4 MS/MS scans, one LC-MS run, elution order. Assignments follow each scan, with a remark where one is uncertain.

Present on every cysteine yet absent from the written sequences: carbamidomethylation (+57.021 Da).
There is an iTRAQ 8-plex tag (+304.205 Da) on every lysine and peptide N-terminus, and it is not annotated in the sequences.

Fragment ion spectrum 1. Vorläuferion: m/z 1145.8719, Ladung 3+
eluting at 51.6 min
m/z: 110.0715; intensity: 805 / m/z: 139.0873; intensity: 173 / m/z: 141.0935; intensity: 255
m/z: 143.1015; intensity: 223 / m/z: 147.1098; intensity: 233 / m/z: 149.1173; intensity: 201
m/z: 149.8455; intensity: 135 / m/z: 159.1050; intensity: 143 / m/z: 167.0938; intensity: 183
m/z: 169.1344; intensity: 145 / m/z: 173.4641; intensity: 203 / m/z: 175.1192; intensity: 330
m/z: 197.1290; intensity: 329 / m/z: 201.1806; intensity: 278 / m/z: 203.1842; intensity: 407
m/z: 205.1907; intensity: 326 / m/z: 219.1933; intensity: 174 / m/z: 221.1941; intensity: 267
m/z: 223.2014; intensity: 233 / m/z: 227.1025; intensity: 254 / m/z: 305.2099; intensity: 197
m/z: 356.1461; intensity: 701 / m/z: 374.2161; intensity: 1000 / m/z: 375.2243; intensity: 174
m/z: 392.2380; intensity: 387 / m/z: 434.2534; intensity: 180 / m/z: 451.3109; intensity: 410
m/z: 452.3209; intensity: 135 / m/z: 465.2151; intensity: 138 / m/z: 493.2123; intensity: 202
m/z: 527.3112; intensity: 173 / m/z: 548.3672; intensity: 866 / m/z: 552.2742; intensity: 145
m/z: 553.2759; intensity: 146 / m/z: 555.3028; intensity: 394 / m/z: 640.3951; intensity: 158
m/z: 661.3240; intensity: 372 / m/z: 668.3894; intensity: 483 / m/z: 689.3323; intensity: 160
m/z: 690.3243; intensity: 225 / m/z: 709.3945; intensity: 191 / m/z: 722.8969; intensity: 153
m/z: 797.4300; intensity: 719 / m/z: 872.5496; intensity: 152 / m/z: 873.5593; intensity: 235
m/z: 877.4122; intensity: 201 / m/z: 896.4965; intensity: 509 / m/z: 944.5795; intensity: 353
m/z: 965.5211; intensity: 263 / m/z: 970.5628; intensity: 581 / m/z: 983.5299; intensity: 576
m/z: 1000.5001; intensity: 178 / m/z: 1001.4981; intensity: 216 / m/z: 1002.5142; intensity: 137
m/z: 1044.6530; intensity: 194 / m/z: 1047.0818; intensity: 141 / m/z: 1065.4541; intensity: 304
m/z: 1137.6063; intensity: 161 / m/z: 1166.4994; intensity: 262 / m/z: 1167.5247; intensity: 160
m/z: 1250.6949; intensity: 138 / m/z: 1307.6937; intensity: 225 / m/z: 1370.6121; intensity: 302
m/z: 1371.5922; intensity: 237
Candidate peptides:
* SYIEVSPGLGHM[Oxidation]TQQNGFTGMSETADAQR selected as M+3: 50%
* SYIEVSPGLGHM[Oxidation]TQQN[Deamidated]GFTGMSETADAQR selected as M+2: 45%
The 1 Da shift has two readings: isotope or deamidation.
Source protein: Synaptopodin-2 (SYNPO2, A0A4X1V8J5)
Species: Sus scrofa
Peak identities, taking the likeliest candidate:
m/z: 110.0715; intensity: 805; assignment: immonium H / m/z: 139.0873; intensity: 173; assignment: ? / m/z: 141.0935; intensity: 255; assignment: ?
m/z: 143.1015; intensity: 223; assignment: ? / m/z: 147.1098; intensity: 233; assignment: ? / m/z: 149.1173; intensity: 201; assignment: ?
m/z: 149.8455; intensity: 135; assignment: ? / m/z: 159.1050; intensity: 143; assignment: ? / m/z: 167.0938; intensity: 183; assignment: ?
m/z: 169.1344; intensity: 145; assignment: ? / m/z: 173.4641; intensity: 203; assignment: ? / m/z: 175.1192; intensity: 330; assignment: y1
m/z: 197.1290; intensity: 329; assignment: ? / m/z: 201.1806; intensity: 278; assignment: ? / m/z: 203.1842; intensity: 407; assignment: ?
m/z: 205.1907; intensity: 326; assignment: ? / m/z: 219.1933; intensity: 174; assignment: ? / m/z: 221.1941; intensity: 267; assignment: ?
m/z: 223.2014; intensity: 233; assignment: ? / m/z: 227.1025; intensity: 254; assignment: ? / m/z: 305.2099; intensity: 197; assignment: tag ion
m/z: 356.1461; intensity: 701; assignment: ? / m/z: 374.2161; intensity: 1000; assignment: y3 / m/z: 375.2243; intensity: 174; assignment: ?
m/z: 392.2380; intensity: 387; assignment: b1 / m/z: 434.2534; intensity: 180; assignment: ? / m/z: 451.3109; intensity: 410; assignment: ?
m/z: 452.3209; intensity: 135; assignment: ? / m/z: 465.2151; intensity: 138; assignment: ? / m/z: 493.2123; intensity: 202; assignment: ?
m/z: 527.3112; intensity: 173; assignment: a2 / m/z: 548.3672; intensity: 866; assignment: ? / m/z: 552.2742; intensity: 145; assignment: ?
m/z: 553.2759; intensity: 146; assignment: ? / m/z: 555.3028; intensity: 394; assignment: b2 / m/z: 640.3951; intensity: 158; assignment: a3
m/z: 661.3240; intensity: 372; assignment: y6 / m/z: 668.3894; intensity: 483; assignment: b3 / m/z: 689.3323; intensity: 160; assignment: ?
m/z: 690.3243; intensity: 225; assignment: ? / m/z: 709.3945; intensity: 191; assignment: ? / m/z: 722.8969; intensity: 153; assignment: b11++
m/z: 797.4300; intensity: 719; assignment: b4 / m/z: 872.5496; intensity: 152; assignment: ? / m/z: 873.5593; intensity: 235; assignment: ?
m/z: 877.4122; intensity: 201; assignment: y8 / m/z: 896.4965; intensity: 509; assignment: b5 / m/z: 944.5795; intensity: 353; assignment: ?
m/z: 965.5211; intensity: 263; assignment: b6-H2O / m/z: 970.5628; intensity: 581; assignment: ? / m/z: 983.5299; intensity: 576; assignment: b6
m/z: 1000.5001; intensity: 178; assignment: ? / m/z: 1001.4981; intensity: 216; assignment: ? / m/z: 1002.5142; intensity: 137; assignment: ?
m/z: 1044.6530; intensity: 194; assignment: ? / m/z: 1047.0818; intensity: 141; assignment: ? / m/z: 1065.4541; intensity: 304; assignment: y10
m/z: 1137.6063; intensity: 161; assignment: b8 / m/z: 1166.4994; intensity: 262; assignment: y11 / m/z: 1167.5247; intensity: 160; assignment: ?
m/z: 1250.6949; intensity: 138; assignment: b9 / m/z: 1307.6937; intensity: 225; assignment: b10 / m/z: 1370.6121; intensity: 302; assignment: y13
m/z: 1371.5922; intensity: 237; assignment: ?

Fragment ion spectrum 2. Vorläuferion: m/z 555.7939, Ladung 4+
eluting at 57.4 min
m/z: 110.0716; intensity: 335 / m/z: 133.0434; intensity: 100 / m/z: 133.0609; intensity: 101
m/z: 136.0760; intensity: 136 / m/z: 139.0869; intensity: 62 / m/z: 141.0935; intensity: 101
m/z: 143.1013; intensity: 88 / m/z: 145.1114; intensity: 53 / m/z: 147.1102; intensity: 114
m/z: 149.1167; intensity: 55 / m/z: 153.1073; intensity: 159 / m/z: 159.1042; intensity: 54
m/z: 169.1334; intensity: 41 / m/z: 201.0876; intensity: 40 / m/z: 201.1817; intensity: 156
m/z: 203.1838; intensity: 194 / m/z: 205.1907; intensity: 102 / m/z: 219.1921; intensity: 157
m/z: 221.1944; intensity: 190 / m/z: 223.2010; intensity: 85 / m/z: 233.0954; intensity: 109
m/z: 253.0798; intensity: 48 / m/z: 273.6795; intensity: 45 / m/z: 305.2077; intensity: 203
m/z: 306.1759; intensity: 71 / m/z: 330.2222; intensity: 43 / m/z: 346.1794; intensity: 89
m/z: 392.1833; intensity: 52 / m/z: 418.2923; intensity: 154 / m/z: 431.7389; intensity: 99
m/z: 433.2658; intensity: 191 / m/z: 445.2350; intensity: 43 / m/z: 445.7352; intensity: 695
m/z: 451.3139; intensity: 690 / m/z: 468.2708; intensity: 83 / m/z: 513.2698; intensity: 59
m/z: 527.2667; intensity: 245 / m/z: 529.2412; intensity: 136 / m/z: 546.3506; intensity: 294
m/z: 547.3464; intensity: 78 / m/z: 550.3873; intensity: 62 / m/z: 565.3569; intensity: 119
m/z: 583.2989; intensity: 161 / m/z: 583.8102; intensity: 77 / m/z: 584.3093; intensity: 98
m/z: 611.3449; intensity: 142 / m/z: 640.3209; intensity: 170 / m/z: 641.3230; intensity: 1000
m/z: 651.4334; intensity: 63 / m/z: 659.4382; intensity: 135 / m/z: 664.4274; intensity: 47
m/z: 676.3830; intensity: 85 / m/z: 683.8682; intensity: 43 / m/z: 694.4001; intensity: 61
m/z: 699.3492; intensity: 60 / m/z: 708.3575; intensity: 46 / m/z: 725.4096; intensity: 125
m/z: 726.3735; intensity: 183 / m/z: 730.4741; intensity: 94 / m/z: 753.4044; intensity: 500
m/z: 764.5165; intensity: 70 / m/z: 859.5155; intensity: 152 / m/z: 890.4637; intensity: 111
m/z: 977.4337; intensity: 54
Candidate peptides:
* YDGIHYLDIVDCK selected as M+1: 99%
Modified residues: only the fixed ones
Monoisotopic mass: 2218.1554 Da
Bond coverage: 11 of 12
Peak identities:
m/z: 110.0716; intensity: 335; assignment: immonium H / m/z: 133.0434; intensity: 100; assignment: immonium C(cam) / m/z: 133.0609; intensity: 101; assignment: ?
m/z: 136.0760; intensity: 136; assignment: immonium Y / m/z: 139.0869; intensity: 62; assignment: ? / m/z: 141.0935; intensity: 101; assignment: ?
m/z: 143.1013; intensity: 88; assignment: ? / m/z: 145.1114; intensity: 53; assignment: ? / m/z: 147.1102; intensity: 114; assignment: ?
m/z: 149.1167; intensity: 55; assignment: ? / m/z: 153.1073; intensity: 159; assignment: ? / m/z: 159.1042; intensity: 54; assignment: ?
m/z: 169.1334; intensity: 41; assignment: ? / m/z: 201.0876; intensity: 40; assignment: ? / m/z: 201.1817; intensity: 156; assignment: ?
m/z: 203.1838; intensity: 194; assignment: ? / m/z: 205.1907; intensity: 102; assignment: ? / m/z: 219.1921; intensity: 157; assignment: ?
m/z: 221.1944; intensity: 190; assignment: ? / m/z: 223.2010; intensity: 85; assignment: ? / m/z: 233.0954; intensity: 109; assignment: ?
m/z: 253.0798; intensity: 48; assignment: ? / m/z: 273.6795; intensity: 45; assignment: ? / m/z: 305.2077; intensity: 203; assignment: ?
m/z: 306.1759; intensity: 71; assignment: y2++ / m/z: 330.2222; intensity: 43; assignment: ? / m/z: 346.1794; intensity: 89; assignment: ?
m/z: 392.1833; intensity: 52; assignment: ? / m/z: 418.2923; intensity: 154; assignment: ? / m/z: 431.7389; intensity: 99; assignment: ?
m/z: 433.2658; intensity: 191; assignment: ? / m/z: 445.2350; intensity: 43; assignment: ? / m/z: 445.7352; intensity: 695; assignment: b5++
m/z: 451.3139; intensity: 690; assignment: y1 / m/z: 468.2708; intensity: 83; assignment: b1 / m/z: 513.2698; intensity: 59; assignment: ?
m/z: 527.2667; intensity: 245; assignment: b6++ / m/z: 529.2412; intensity: 136; assignment: int. HYLD / m/z: 546.3506; intensity: 294; assignment: ?
m/z: 547.3464; intensity: 78; assignment: ? / m/z: 550.3873; intensity: 62; assignment: ? / m/z: 565.3569; intensity: 119; assignment: ?
m/z: 583.2989; intensity: 161; assignment: b2 / m/z: 583.8102; intensity: 77; assignment: b7++ / m/z: 584.3093; intensity: 98; assignment: b7++ iso1
m/z: 611.3449; intensity: 142; assignment: y2 / m/z: 640.3209; intensity: 170; assignment: b3 / m/z: 641.3230; intensity: 1000; assignment: b8++
m/z: 651.4334; intensity: 63; assignment: ? / m/z: 659.4382; intensity: 135; assignment: ? / m/z: 664.4274; intensity: 47; assignment: ?
m/z: 676.3830; intensity: 85; assignment: ? / m/z: 683.8682; intensity: 43; assignment: ? / m/z: 694.4001; intensity: 61; assignment: ?
m/z: 699.3492; intensity: 60; assignment: ? / m/z: 708.3575; intensity: 46; assignment: y3-H2O / m/z: 725.4096; intensity: 125; assignment: a4
m/z: 726.3735; intensity: 183; assignment: y3 / m/z: 730.4741; intensity: 94; assignment: ? / m/z: 753.4044; intensity: 500; assignment: b4
m/z: 764.5165; intensity: 70; assignment: ? / m/z: 859.5155; intensity: 152; assignment: ? / m/z: 890.4637; intensity: 111; assignment: b5
m/z: 977.4337; intensity: 54; assignment: ?

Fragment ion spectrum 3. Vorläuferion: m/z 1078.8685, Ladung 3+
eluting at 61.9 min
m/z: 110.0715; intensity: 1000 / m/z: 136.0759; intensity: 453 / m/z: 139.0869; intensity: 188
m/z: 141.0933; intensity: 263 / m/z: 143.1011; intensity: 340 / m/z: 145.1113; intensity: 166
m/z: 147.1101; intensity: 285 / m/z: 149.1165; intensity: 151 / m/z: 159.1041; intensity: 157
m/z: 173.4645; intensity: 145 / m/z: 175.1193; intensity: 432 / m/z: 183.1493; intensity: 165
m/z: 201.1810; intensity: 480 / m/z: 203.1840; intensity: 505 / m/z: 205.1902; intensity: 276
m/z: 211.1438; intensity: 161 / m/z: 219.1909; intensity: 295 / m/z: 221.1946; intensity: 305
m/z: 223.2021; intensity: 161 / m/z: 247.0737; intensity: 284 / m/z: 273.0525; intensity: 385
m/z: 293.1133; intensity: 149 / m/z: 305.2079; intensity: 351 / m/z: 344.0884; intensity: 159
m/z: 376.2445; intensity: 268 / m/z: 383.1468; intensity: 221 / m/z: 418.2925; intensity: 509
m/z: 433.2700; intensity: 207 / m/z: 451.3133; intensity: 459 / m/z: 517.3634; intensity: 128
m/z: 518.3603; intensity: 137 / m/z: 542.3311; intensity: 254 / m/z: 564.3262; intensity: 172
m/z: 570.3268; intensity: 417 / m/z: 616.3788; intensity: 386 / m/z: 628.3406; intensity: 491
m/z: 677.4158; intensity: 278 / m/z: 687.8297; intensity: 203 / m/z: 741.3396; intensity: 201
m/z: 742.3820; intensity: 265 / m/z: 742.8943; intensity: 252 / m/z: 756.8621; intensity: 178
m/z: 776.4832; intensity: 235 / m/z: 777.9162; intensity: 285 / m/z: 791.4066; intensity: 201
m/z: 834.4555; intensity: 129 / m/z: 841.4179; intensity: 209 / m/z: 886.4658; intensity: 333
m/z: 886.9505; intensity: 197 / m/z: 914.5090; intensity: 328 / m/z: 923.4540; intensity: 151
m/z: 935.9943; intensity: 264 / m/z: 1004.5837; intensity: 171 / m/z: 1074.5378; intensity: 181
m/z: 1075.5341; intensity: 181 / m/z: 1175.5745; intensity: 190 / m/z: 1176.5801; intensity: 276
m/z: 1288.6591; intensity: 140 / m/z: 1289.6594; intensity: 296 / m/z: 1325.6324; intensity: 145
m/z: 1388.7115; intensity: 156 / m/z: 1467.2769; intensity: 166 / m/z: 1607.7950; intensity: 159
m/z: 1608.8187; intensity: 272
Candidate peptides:
* AGHPFMWNEHLGYVLTCPSNLGTGLR selected as M+3: 50%
* AGHPFMWNEHLGYVLTCPSN[Deamidated]LGTGLR selected as M+2: 30%
* AGHPFMWN[Deamidated]EHLGYVLTCPSNLGTGLR selected as M+2: 5%
The 1 Da shift has two readings: isotope or deamidation.
Peak identities, taking the likeliest candidate:
m/z: 110.0715; intensity: 1000; assignment: immonium H / m/z: 136.0759; intensity: 453; assignment: immonium Y / m/z: 139.0869; intensity: 188; assignment: ?
m/z: 141.0933; intensity: 263; assignment: ? / m/z: 143.1011; intensity: 340; assignment: ? / m/z: 145.1113; intensity: 166; assignment: ?
m/z: 147.1101; intensity: 285; assignment: ? / m/z: 149.1165; intensity: 151; assignment: ? / m/z: 159.1041; intensity: 157; assignment: ?
m/z: 173.4645; intensity: 145; assignment: ? / m/z: 175.1193; intensity: 432; assignment: y1 / m/z: 183.1493; intensity: 165; assignment: ?
m/z: 201.1810; intensity: 480; assignment: ? / m/z: 203.1840; intensity: 505; assignment: ? / m/z: 205.1902; intensity: 276; assignment: ?
m/z: 211.1438; intensity: 161; assignment: ? / m/z: 219.1909; intensity: 295; assignment: ? / m/z: 221.1946; intensity: 305; assignment: ?
m/z: 223.2021; intensity: 161; assignment: ? / m/z: 247.0737; intensity: 284; assignment: ? / m/z: 273.0525; intensity: 385; assignment: ?
m/z: 293.1133; intensity: 149; assignment: ? / m/z: 305.2079; intensity: 351; assignment: ? / m/z: 344.0884; intensity: 159; assignment: ?
m/z: 376.2445; intensity: 268; assignment: b1 / m/z: 383.1468; intensity: 221; assignment: ? / m/z: 418.2925; intensity: 509; assignment: ?
m/z: 433.2700; intensity: 207; assignment: b2 / m/z: 451.3133; intensity: 459; assignment: ? / m/z: 517.3634; intensity: 128; assignment: ?
m/z: 518.3603; intensity: 137; assignment: ? / m/z: 542.3311; intensity: 254; assignment: a3 / m/z: 564.3262; intensity: 172; assignment: ?
m/z: 570.3268; intensity: 417; assignment: b3 / m/z: 616.3788; intensity: 386; assignment: y6 / m/z: 628.3406; intensity: 491; assignment: ?
m/z: 677.4158; intensity: 278; assignment: ? / m/z: 687.8297; intensity: 203; assignment: b9++ / m/z: 741.3396; intensity: 201; assignment: ?
m/z: 742.3820; intensity: 265; assignment: ? / m/z: 742.8943; intensity: 252; assignment: ? / m/z: 756.8621; intensity: 178; assignment: ?
m/z: 776.4832; intensity: 235; assignment: ? / m/z: 777.9162; intensity: 285; assignment: ? / m/z: 791.4066; intensity: 201; assignment: ?
m/z: 834.4555; intensity: 129; assignment: ? / m/z: 841.4179; intensity: 209; assignment: b12++ / m/z: 886.4658; intensity: 333; assignment: ?
m/z: 886.9505; intensity: 197; assignment: ? / m/z: 914.5090; intensity: 328; assignment: y9 / m/z: 923.4540; intensity: 151; assignment: ?
m/z: 935.9943; intensity: 264; assignment: ? / m/z: 1004.5837; intensity: 171; assignment: ? / m/z: 1074.5378; intensity: 181; assignment: y10
m/z: 1075.5341; intensity: 181; assignment: y10 iso1 / m/z: 1175.5745; intensity: 190; assignment: y11 / m/z: 1176.5801; intensity: 276; assignment: y11 iso1
m/z: 1288.6591; intensity: 140; assignment: y12 / m/z: 1289.6594; intensity: 296; assignment: y12 iso1 / m/z: 1325.6324; intensity: 145; assignment: ?
m/z: 1388.7115; intensity: 156; assignment: ? / m/z: 1467.2769; intensity: 166; assignment: ? / m/z: 1607.7950; intensity: 159; assignment: y15
m/z: 1608.8187; intensity: 272; assignment: ?

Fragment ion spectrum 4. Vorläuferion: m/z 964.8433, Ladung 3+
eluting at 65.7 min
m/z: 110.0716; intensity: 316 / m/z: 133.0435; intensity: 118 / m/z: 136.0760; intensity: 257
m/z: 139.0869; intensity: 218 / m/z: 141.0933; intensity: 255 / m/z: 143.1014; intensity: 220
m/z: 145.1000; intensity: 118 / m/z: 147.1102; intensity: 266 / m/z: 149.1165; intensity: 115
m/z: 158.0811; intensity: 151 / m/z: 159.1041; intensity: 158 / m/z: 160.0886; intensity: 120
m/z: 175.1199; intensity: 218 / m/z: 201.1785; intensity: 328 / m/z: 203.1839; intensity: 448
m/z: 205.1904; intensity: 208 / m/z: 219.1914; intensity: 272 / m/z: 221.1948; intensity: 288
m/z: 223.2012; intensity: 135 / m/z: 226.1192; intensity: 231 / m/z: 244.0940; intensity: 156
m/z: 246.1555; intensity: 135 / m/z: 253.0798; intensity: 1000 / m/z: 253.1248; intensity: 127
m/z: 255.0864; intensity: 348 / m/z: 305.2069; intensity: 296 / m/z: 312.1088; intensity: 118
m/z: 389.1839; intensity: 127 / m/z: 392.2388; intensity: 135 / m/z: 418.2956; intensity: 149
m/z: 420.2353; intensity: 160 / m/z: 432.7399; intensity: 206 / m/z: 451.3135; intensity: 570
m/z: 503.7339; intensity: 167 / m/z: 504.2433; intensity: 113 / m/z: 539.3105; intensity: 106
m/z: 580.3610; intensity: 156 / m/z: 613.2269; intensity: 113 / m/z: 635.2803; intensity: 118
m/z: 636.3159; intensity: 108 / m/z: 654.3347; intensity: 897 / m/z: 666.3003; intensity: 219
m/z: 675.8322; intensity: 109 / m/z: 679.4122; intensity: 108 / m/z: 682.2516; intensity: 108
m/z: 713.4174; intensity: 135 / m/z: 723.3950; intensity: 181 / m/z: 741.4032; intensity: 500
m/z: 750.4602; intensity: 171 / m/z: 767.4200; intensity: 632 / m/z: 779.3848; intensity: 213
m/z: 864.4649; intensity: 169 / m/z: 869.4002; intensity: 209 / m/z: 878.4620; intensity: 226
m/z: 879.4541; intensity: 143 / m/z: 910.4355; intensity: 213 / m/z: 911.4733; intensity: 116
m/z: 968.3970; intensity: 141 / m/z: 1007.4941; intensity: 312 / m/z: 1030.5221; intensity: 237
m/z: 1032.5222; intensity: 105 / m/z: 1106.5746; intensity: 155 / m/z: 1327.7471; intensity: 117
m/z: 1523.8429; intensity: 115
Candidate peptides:
* DMDLVEVNEAFAPQYLAVEK selected as M+3: 85%
Modified residues: only the fixed ones
Monoisotopic mass: 2888.5091 Da
Bond coverage: 9 of 19
Source protein: Acetyl-CoA acyltransferase 2 (ACAA2, A0A8D0NUH5)
Species: Sus scrofa
Peak identities:
m/z: 110.0716; intensity: 316; assignment: ? / m/z: 133.0435; intensity: 118; assignment: ? / m/z: 136.0760; intensity: 257; assignment: immonium Y
m/z: 139.0869; intensity: 218; assignment: ? / m/z: 141.0933; intensity: 255; assignment: ? / m/z: 143.1014; intensity: 220; assignment: ?
m/z: 145.1000; intensity: 118; assignment: ? / m/z: 147.1102; intensity: 266; assignment: ? / m/z: 149.1165; intensity: 115; assignment: ?
m/z: 158.0811; intensity: 151; assignment: ? / m/z: 159.1041; intensity: 158; assignment: ? / m/z: 160.0886; intensity: 120; assignment: ?
m/z: 175.1199; intensity: 218; assignment: ? / m/z: 201.1785; intensity: 328; assignment: ? / m/z: 203.1839; intensity: 448; assignment: ?
m/z: 205.1904; intensity: 208; assignment: ? / m/z: 219.1914; intensity: 272; assignment: ? / m/z: 221.1948; intensity: 288; assignment: ?
m/z: 223.2012; intensity: 135; assignment: ? / m/z: 226.1192; intensity: 231; assignment: ? / m/z: 244.0940; intensity: 156; assignment: ?
m/z: 246.1555; intensity: 135; assignment: ? / m/z: 253.0798; intensity: 1000; assignment: ? / m/z: 253.1248; intensity: 127; assignment: ?
m/z: 255.0864; intensity: 348; assignment: ? / m/z: 305.2069; intensity: 296; assignment: ? / m/z: 312.1088; intensity: 118; assignment: ?
m/z: 389.1839; intensity: 127; assignment: ? / m/z: 392.2388; intensity: 135; assignment: a1 / m/z: 418.2956; intensity: 149; assignment: ?
m/z: 420.2353; intensity: 160; assignment: b1 / m/z: 432.7399; intensity: 206; assignment: ? / m/z: 451.3135; intensity: 570; assignment: y1
m/z: 503.7339; intensity: 167; assignment: ? / m/z: 504.2433; intensity: 113; assignment: ? / m/z: 539.3105; intensity: 106; assignment: ?
m/z: 580.3610; intensity: 156; assignment: y2 / m/z: 613.2269; intensity: 113; assignment: ? / m/z: 635.2803; intensity: 118; assignment: ?
m/z: 636.3159; intensity: 108; assignment: ? / m/z: 654.3347; intensity: 897; assignment: ? / m/z: 666.3003; intensity: 219; assignment: b3
m/z: 675.8322; intensity: 109; assignment: ? / m/z: 679.4122; intensity: 108; assignment: ? / m/z: 682.2516; intensity: 108; assignment: ?
m/z: 713.4174; intensity: 135; assignment: ? / m/z: 723.3950; intensity: 181; assignment: ? / m/z: 741.4032; intensity: 500; assignment: ?
m/z: 750.4602; intensity: 171; assignment: y4 / m/z: 767.4200; intensity: 632; assignment: ? / m/z: 779.3848; intensity: 213; assignment: b4
m/z: 864.4649; intensity: 169; assignment: ? / m/z: 869.4002; intensity: 209; assignment: ? / m/z: 878.4620; intensity: 226; assignment: b5
m/z: 879.4541; intensity: 143; assignment: ? / m/z: 910.4355; intensity: 213; assignment: ? / m/z: 911.4733; intensity: 116; assignment: ?
m/z: 968.3970; intensity: 141; assignment: ? / m/z: 1007.4941; intensity: 312; assignment: b6 / m/z: 1030.5221; intensity: 237; assignment: ?
m/z: 1032.5222; intensity: 105; assignment: ? / m/z: 1106.5746; intensity: 155; assignment: b7 / m/z: 1327.7471; intensity: 117; assignment: ?
m/z: 1523.8429; intensity: 115; assignment: y11-NH3

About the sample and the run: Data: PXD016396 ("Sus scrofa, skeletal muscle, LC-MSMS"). This sample is of Sus scrofa domesticus origin. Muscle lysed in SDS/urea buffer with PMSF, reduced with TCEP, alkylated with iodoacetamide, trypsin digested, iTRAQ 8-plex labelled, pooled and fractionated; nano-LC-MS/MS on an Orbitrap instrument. Conditions of this sample: run type: fraction series; strain: Duroc x Landrace x Large White crossbred; material: longissimus dorsi skeletal muscle; multiplexed diets: control (1.31% lysine), lysine deficiency (0.83% lysine), lysine rescue, pooled reference; fraction: 12. Digested with trypsin. The peptide ions were fragmented by HCD; the mass spectrometer was Orbitrap Fusion.